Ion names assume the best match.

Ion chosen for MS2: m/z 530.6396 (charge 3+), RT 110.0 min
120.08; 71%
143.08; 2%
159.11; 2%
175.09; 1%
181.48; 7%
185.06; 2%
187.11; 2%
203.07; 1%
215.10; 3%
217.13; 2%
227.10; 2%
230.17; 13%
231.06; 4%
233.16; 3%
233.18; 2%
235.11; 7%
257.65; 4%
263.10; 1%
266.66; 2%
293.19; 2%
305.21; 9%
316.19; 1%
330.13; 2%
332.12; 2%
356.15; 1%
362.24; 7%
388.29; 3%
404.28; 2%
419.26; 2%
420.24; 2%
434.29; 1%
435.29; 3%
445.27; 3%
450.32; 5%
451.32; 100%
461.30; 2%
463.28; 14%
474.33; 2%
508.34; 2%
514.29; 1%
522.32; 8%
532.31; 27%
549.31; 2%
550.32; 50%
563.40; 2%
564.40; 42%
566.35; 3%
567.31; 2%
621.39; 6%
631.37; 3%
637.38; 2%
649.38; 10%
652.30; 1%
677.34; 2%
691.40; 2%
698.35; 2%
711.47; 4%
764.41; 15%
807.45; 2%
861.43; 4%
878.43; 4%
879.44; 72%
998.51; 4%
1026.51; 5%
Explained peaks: 451.32 y(1), 879.44 b(6), 120.08 imm F, 550.32 b(3), 564.40 y(2), 532.31 b(3)-H2O, 764.41 b(5), 463.28 b(2), 649.38 b(4), 305.21 cleaved tag, 522.32 a(3), 235.11 internal DF-CO, 362.24 b(1), 621.39 a(4), 1026.51 b(7), 998.51 a(7), 711.47 y(3), 231.06 internal DD, 861.43 b(6)-H2O, 631.37 b(4)-H2O, 215.10 internal VD, 445.27 b(2)-H2O, 435.29 a(2), 330.13 internal VDD, 159.11 internal SV-CO, 187.11 internal SV, 203.07 internal DD-CO, 434.29 y(1)-NH3, 263.10 internal DF
ID: (+304.21)-GTSVDDFLK(+304.21) (firm)
Precursor error: +0.8 ppm
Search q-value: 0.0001
From protein: RIMS-binding protein 2 (Rimbp2, Q80U40)
Protein positions: 735-743
Taxon: Mus musculus
Measured neutral mass: 1588.897 Da
Order not fixed by the main ion series: none

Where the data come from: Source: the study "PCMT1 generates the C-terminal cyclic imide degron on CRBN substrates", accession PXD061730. The study's record names Homo sapiens and Mus musculus. Sample details: run type: fraction series; material: hippocampus; tmt channels: wild type and Crbn knockout mice (4 each); fraction: 7. The digestion used trypsin. The mass spectrometer used was Orbitrap Eclipse, with HCD as the fragmentation method.